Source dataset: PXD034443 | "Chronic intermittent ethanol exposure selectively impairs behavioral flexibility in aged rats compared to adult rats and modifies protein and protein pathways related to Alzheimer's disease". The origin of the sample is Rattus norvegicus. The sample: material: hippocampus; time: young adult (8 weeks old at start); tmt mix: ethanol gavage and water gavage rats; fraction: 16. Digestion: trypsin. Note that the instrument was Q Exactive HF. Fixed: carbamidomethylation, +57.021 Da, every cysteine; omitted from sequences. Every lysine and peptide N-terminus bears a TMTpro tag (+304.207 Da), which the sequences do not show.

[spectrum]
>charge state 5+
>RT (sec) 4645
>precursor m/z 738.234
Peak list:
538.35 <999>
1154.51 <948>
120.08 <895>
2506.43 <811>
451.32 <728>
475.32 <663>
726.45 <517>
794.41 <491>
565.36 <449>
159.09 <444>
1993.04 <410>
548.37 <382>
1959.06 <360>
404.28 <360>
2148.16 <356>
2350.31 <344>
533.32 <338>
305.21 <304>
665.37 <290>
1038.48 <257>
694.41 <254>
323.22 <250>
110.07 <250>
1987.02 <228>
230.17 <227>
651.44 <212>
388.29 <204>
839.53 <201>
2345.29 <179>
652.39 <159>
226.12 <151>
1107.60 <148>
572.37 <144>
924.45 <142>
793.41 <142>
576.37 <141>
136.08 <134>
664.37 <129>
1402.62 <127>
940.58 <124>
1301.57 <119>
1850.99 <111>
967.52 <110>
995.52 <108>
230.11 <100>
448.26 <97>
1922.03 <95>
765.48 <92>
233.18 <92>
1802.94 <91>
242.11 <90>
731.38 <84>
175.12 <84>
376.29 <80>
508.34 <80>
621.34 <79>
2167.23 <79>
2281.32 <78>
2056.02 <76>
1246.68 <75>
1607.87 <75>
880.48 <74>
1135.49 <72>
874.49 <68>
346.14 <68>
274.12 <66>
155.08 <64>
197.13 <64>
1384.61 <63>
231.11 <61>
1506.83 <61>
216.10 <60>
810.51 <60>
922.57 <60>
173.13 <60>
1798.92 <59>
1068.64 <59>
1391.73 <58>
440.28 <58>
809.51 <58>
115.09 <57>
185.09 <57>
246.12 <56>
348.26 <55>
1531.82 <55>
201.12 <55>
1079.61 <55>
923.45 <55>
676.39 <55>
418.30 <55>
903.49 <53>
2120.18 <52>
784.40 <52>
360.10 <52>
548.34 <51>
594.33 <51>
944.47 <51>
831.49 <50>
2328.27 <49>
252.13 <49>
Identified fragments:
451.32	y1+
548.37	y2+
874.49	y5+
1506.83	y10+
1607.87	y11+
2281.32	y14+
2506.43	y16+
404.28	b1+
475.32	b2+
572.37	b3+
726.45	b5+
839.53	b6+
940.58	b7+
1068.64	b8+
1079.61	b24+++
1246.68	y8-H2O+
922.57	b7-H2O+
376.29	a1+
252.13	internal PPG
594.33	internal PPGLTQ
120.08	F immonium
305.21	whole tag
Interpretation: VAPPGLTQIPQIQKTEISFRPNDPK
Assignment confidence: confident
Modified residues: only the fixed ones
Formula: C149[13C]21H279N37[15N]6O46
Monoisotopic mass: 3686.1341 Da
Protein match: Sodium/potassium-transporting ATPase subunit beta-1 (Atp1b1, P07340)
Residues: 72-96
Taxon: Rattus norvegicus
Neutral mass: 3686.134 Da